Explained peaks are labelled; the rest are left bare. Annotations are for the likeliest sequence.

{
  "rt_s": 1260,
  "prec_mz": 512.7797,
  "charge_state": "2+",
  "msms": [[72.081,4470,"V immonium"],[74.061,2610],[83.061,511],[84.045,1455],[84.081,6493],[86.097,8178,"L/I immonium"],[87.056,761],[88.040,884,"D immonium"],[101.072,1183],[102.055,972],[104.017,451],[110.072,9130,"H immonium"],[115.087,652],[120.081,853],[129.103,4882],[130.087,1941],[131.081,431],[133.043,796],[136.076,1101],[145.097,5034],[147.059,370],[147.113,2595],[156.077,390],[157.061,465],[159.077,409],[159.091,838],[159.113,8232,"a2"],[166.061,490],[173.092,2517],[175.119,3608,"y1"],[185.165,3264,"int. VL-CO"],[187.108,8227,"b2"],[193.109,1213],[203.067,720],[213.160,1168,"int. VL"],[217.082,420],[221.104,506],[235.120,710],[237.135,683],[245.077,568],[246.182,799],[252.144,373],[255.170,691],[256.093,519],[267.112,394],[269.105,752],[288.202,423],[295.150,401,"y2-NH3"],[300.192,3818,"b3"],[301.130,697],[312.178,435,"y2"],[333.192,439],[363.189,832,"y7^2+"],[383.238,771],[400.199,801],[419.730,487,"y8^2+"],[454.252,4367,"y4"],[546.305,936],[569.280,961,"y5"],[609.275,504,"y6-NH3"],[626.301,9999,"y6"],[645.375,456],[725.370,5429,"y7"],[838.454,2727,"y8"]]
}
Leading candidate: SVLVGDAAHR - near certain
Calculated monoisotopic mass: 1023.5461 Da
Precursor error: -1.3 ppm

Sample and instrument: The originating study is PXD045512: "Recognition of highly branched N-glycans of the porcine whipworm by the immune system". The biological material was derived from Trichuris suis. The digest was prepared with trypsin. Acquisition instrument: Q Exactive.